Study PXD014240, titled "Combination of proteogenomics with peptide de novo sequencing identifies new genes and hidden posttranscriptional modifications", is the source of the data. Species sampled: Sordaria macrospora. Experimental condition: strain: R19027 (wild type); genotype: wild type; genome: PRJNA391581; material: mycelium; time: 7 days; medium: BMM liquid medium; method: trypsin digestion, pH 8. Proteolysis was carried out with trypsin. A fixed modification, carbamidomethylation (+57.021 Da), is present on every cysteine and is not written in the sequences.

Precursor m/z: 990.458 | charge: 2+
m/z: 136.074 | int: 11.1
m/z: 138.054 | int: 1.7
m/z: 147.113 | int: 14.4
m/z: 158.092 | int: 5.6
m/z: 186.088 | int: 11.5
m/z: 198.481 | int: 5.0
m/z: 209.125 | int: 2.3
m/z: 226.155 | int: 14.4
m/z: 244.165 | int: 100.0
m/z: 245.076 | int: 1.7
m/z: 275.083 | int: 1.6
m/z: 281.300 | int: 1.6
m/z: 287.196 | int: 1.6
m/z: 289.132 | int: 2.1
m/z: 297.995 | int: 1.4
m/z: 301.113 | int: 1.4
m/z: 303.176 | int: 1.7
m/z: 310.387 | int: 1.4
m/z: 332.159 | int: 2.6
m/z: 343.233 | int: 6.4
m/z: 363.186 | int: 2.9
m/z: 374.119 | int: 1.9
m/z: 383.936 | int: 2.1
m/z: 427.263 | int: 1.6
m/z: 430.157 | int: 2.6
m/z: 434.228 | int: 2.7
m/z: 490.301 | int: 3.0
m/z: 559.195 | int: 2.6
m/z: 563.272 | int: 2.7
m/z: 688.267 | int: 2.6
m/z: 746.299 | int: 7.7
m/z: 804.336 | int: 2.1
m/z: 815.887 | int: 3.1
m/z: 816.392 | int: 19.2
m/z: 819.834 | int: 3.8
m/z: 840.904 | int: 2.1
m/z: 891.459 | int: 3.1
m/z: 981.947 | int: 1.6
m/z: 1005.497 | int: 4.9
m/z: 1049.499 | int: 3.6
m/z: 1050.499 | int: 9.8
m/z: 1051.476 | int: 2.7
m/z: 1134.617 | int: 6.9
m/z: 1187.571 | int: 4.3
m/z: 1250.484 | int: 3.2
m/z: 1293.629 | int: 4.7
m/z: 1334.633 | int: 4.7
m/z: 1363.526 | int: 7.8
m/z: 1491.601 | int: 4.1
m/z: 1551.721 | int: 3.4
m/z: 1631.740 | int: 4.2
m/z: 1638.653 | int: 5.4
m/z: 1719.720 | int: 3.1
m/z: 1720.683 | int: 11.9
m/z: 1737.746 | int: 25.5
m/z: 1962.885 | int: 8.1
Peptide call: NADEEQCKNCLQFVPK
Confidence: 0.90
PTMs: only the fixed ones; Molecular formula: C82H130N24O29S2; Calculated mass: 1978.8877 Da; Bonds covered: 9 of 15; Protein match: Ubiquitin-protein ligase E3A N-terminal zinc-binding domain-containing protein (SMACR_03295, A0A8S9A3Y0); Protein positions: 426-441; Residues whose order the peaks leave open: N1-A2, C7-Q12
Peak labels: 147.113 = y1, 244.165 = y2, 343.233 = y3, 490.301 = y4, 1293.629 = y10, 186.088 = b2, 301.113 = b3, 430.157 = b4, 559.195 = b5, 226.155 = y2-H2O, 1719.720 = b14-NH3, 158.092 = a2, 981.947 = parent-NH3²⁺, 245.076 = internal DE, 275.083 = internal NC, 289.132 = internal CK, 374.119 = internal DEE